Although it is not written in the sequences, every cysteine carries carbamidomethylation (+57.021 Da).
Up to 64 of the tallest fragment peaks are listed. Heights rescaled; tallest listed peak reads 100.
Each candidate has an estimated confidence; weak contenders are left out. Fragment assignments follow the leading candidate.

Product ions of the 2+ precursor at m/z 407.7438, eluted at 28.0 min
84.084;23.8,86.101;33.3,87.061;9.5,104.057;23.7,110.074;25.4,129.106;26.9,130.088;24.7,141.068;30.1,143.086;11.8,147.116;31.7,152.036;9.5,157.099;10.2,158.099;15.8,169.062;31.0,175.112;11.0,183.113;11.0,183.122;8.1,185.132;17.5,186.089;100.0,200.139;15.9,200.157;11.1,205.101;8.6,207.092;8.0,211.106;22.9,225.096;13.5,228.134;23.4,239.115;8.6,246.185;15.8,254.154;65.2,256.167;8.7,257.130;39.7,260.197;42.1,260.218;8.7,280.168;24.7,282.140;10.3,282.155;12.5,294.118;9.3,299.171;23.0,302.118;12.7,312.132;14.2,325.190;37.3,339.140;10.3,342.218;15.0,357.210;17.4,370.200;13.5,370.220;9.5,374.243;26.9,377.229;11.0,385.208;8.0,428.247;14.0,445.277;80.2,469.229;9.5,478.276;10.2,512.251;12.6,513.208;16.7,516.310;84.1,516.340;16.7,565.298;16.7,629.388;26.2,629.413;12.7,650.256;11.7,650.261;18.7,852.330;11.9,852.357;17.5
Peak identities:
ion	m/z
y1	147.12
y2	260.20
y3	374.24
y4	445.28
y5	516.31
y6	629.39
b2	186.09
b3	299.17
y1-NH3	130.09
y3-NH3	357.21
y4-NH3	428.25
b2-NH3	169.06
b3-NH3	282.14
int(LAA)	256.17
Call: ANLAANLK
Match probability: 0.99
Not ruled out: n/a
PTMs: none | Error: +2.7 ppm | Cleavages seen: 6 of 7 | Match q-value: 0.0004 | Source protein: LPP20 lipoprotein (lpp20, P0A0V0) | Protein positions: 91-98 | Residues whose order the peaks leave open: A1-N2

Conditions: Peptides were generated by digestion with trypsin.